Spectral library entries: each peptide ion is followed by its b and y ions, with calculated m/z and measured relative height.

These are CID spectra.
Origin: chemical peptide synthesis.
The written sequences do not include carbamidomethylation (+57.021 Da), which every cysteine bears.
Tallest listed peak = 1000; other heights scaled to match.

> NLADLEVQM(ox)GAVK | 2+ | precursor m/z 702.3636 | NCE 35
228.134;200(b2) 246.181;110(y2) 299.171;150(b3) 317.218;60(y3) 374.240;250(y4) 414.198;180(b4) 495.768;30(y9^2+) 521.275;360(y5) 527.282;320(b5) 588.800;290(y11^2+)
645.342;100(y12^2+) 649.334;740(y6) 656.325;440(b6) 748.402;800(y7) 755.393;470(b7) 877.445;1000(y8) 883.452;200(b8) 990.529;430(y9) 1030.487;230(b9) 1087.509;90(b10)
1105.556;830(y10) 1158.546;350(b11) 1176.593;760(y11) 1257.614;640(b12)

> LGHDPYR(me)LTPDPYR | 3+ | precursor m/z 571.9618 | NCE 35
175.119;36(y1) 308.172;89(b3) 324.161;36(y5^2+) 423.199;286(b4) 427.219;36(b7^2+) 435.235;1000(y3) 483.761;89(b8^2+) 520.251;54(b5) 534.285;571(b9^2+) 550.262;125(y4)
640.325;446(b11^2+) 646.343;893(y10^2+) 647.315;411(y5) 703.857;500(y11^2+) 748.362;36(y6) 770.383;36(b13^2+) 772.386;89(y12^2+) 800.897;71(y13^2+)

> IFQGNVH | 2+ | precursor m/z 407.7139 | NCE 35
156.077;30(y1) 261.160;620(b2) 277.638;90(y5^2+) 351.172;140(y6^2+) 369.188;20(y3) 389.218;300(b3) 426.210;460(y4) 554.268;1000(y5) 659.351;10(b6) 701.337;140(y6)

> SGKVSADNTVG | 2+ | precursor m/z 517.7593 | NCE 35
175.108;50(y2) 273.156;80(b3) 276.155;10(y3) 372.224;90(b4) 390.198;40(y4) 430.709;110(b9^2+) 459.256;80(b5) 474.243;30(y10^2+) 480.243;1000(b10^2+) 505.225;50(y5)
530.293;30(b6) 576.262;30(y6) 645.320;90(b7) 663.294;60(y7) 759.363;60(b8) 762.363;40(y8) 860.411;230(b9)

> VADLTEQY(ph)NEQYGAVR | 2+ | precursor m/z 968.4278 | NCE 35
274.187;50(y2) 286.140;60(b3) 345.224;70(y3) 399.224;60(b4) 402.246;640(y4) 500.271;130(b5) 565.309;970(y5) 629.314;120(b6) 654.274;30(y10^2+) 693.368;560(y6)
718.796;20(y11^2+) 757.373;250(b7) 769.320;250(y12^2+) 822.410;410(y7) 825.862;360(y13^2+) 883.375;300(y14^2+) 918.894;290(y15^2+) 936.453;880(y8) 1000.402;270(b8) 1114.445;180(b9)
1179.483;1000(y9) 1243.488;350(b10) 1307.542;570(y10) 1371.546;500(b11) 1436.584;320(y11) 1534.610;500(b12) 1537.632;550(y12) 1591.631;100(b13) 1650.716;20(y13) 1662.668;210(b14)
1761.737;280(b15) 1765.743;10(y14)

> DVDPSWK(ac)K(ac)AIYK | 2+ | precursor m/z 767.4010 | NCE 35
310.176;90(y2) 330.130;30(b3) 417.758;10(y6^2+) 423.260;40(y3) 494.297;60(y4) 510.797;20(y7^2+) 514.214;20(b5) 554.313;10(y8^2+) 602.840;1000(y9^2+) 612.817;10(b10^2+)
660.353;550(y10^2+) 664.403;100(y5) 694.348;30(b11^2+) 700.294;70(b6) 709.888;110(y11^2+) 834.508;150(y6) 870.399;60(b7) 1020.588;50(y7) 1040.505;60(b8) 1107.620;20(y8)
1111.542;50(b9) 1204.672;150(y9) 1224.626;150(b10) 1319.699;50(y10) 1387.689;70(b11)

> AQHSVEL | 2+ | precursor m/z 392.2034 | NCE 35
132.102;290(y1) 261.145;90(y2) 262.135;20(b5^2+) 326.656;270(b6^2+) 337.162;30(b3) 360.213;60(y3) 424.194;20(b4) 447.245;10(y4) 523.262;250(b5) 584.304;20(y5)
652.305;1000(b6)

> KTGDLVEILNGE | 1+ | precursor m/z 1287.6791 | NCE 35
402.198;20(b4) 515.282;50(b5) 545.293;20(y5) 614.351;240(b6) 674.336;20(y6) 743.393;320(b7) 773.404;20(y7) 856.477;800(b8) 886.488;90(y8) 969.562;1000(b9)
1058.536;30(y10) 1083.604;720(b10) 1140.626;300(b11) 1159.584;50(y11)

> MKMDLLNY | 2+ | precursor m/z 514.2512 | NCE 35
182.081;440(y1) 260.143;170(b2) 296.124;650(y2) 310.151;10(b5^2+) 366.693;20(b6^2+) 391.183;90(b3) 409.208;420(y3) 423.714;480(b7^2+) 448.731;50(y7^2+) 506.210;750(b4)
522.292;60(y4) 619.294;420(b5) 637.319;60(y5) 732.378;1000(b6) 768.360;360(y6) 846.421;890(b7) 896.455;160(y7)

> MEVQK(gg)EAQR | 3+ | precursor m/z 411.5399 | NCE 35
175.119;80(y1) 187.611;40(y3^2+) 261.090;310(b2) 303.178;150(y2) 360.159;120(b3) 365.681;70(b5^2+) 373.201;470(y5^2+) 374.215;560(y3) 430.203;80(b6^2+) 437.230;100(y6^2+)
465.721;60(b7^2+) 486.765;1000(y7^2+) 488.217;230(b4) 503.257;240(y4) 529.750;90(b8^2+) 551.286;570(y8^2+) 745.395;40(y5)

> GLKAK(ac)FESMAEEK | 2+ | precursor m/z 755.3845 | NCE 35
276.155;80(y2) 299.208;40(b3) 344.213;30(b6^2+) 370.245;150(b4) 405.198;60(y3) 408.734;20(b7^2+) 412.179;20(y7^2+) 452.250;10(b8^2+) 476.235;170(y4) 485.713;20(y8^2+)
517.771;40(b9^2+) 540.350;290(b5) 553.289;40(b10^2+) 570.766;30(y9^2+) 606.284;30(y10^2+) 607.276;100(y5) 670.332;1000(y11^2+) 682.332;30(b12^2+) 687.419;210(b6) 694.308;350(y6)
726.874;200(y12^2+) 816.461;190(b7) 823.350;260(y7) 903.493;100(b8) 970.419;780(y8) 1034.534;110(b9) 1105.571;180(b10) 1140.524;580(y9) 1211.561;870(y10) 1234.614;370(b11)
1339.656;40(y11) 1363.656;290(b12)